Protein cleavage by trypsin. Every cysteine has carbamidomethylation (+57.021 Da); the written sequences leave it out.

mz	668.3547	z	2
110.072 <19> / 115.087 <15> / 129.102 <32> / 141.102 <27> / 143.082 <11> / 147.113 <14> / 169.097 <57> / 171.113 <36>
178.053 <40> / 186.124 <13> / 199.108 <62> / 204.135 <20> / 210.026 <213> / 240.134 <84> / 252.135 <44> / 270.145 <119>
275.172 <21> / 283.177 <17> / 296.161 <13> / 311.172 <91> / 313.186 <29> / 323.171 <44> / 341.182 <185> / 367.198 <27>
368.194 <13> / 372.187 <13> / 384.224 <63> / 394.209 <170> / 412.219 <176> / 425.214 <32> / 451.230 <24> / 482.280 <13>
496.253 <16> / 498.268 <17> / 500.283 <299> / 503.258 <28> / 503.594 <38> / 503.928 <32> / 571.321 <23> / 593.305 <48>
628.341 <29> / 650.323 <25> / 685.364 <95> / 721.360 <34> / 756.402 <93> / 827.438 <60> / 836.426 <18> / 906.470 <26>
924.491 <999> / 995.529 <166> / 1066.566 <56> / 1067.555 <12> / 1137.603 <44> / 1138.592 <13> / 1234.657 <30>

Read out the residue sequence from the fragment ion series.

Converting the precursor at m/z 668.3547 (2+) to neutral mass gives 1334.695 Da.

Stepping through the y ions from the C-terminus, beginning from water plus a proton (19.018):
y1 147.113: +128.095 = K
y2 204.135: +57.022 = G
y3 275.172: +71.037 = A
y ion 500.283: +225.111 = a mass that would fit P + Q
y ion 571.321: +71.038 = A
y ion 628.341: +57.020 = G
y ion 685.364: +57.023 = G
y ion 756.402: +71.038 = A
y ion 827.438: +71.036 = A
y ion 924.491: +97.053 = P
y ion 995.529: +71.038 = A
y ion 1066.566: +71.037 = A
y ion 1137.603: +71.037 = A
y ion 1234.657: +97.054 = P
Gap between the last y ion and the whole peptide (MH+): 101.05 = T

b ladder (N-terminus first), start = proton (1.007):
b2 199.108: +198.101 = a mass that would fit P + T
b3 270.145: +71.037 = A
b4 341.182: +71.037 = A
b5 412.219: +71.037 = A
b ion 836.426: +424.207 = a gap of unknown composition

These singly charged ions give only part of the sequence: TPAAAPAAGGA{225.111}AGK.

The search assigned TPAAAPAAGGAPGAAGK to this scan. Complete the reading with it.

PGA accounts for the 225.111 gap (calc. 225.111).
Calculated mass 1334.694 Da; observed 1334.695 Da.

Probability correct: 99%
Peak assignments: y1 +K 147.11, y2 +G 204.14, y3 +A 275.17, y6 +PGA 500.28, y7 +A 571.32, y8 +G 628.34, y9 +G 685.36, y10 +A 756.40, y11 +A 827.44, y12 +P 924.49, y13 +A 995.53, y13 2+ 498.27, y14 +A 1066.57, y15 +A 1137.60, y16 +P 1234.66, b2 +TP 199.11, b3 +A 270.15, b4 +A 341.18, b5 +A 412.22, b11 836.43, y1-H2O 129.10, y2-H2O 186.12, b3-H2O 252.14, b4-H2O 323.17, b5-H2O 394.21, a2 171.11, a4 313.19, a5 384.22, AA-CO internal 115.09, PA-CO internal 141.10, AA internal 143.08, PA internal 169.10, PAA internal 240.13, PAAA internal 311.17, PAAGGA internal 425.21